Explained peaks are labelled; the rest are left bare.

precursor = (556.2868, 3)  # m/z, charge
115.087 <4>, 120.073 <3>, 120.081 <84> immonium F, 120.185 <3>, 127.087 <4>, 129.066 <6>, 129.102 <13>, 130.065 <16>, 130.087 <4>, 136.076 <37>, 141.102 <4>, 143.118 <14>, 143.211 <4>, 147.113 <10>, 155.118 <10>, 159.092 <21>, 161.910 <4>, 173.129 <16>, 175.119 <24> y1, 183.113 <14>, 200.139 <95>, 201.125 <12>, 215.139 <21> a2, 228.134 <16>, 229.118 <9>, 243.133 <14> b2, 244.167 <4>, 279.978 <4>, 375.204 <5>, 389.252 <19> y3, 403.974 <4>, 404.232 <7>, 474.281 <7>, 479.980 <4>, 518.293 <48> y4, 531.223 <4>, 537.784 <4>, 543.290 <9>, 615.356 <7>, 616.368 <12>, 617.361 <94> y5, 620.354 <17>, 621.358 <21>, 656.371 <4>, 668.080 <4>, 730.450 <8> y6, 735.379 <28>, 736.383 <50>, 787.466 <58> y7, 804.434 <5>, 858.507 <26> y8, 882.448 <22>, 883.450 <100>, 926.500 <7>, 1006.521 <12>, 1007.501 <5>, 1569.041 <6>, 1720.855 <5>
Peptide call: ELFTSC(cam)AAGIVETLR, 0.99
PTMs: carbamidomethylation on C6
Precursor mass error: -0.6 ppm
Share of listed intensity explained: 37%
Bond coverage: 8 of 14
Protein: Orotidine 5'-phosphate decarboxylase (pyrF, Q59654)
Residues: 39-53
Organism: Pseudomonas aeruginosa
Neutral mass: 1665.839 Da

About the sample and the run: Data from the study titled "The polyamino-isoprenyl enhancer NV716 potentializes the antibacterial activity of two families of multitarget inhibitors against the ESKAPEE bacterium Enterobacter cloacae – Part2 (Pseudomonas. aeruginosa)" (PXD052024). Origin (species): Pseudomonas aeruginosa BWHPSA046. Recorded for this sample: strain: PAO1; material: total cell lysate; extract: streptavidin enrichment of desthiobiotin-clicked proteins. Enzyme: trypsin. Run on Q Exactive Plus. Peaks come from MaxQuant's processed lists, in which most multiply charged fragments are given as 1+.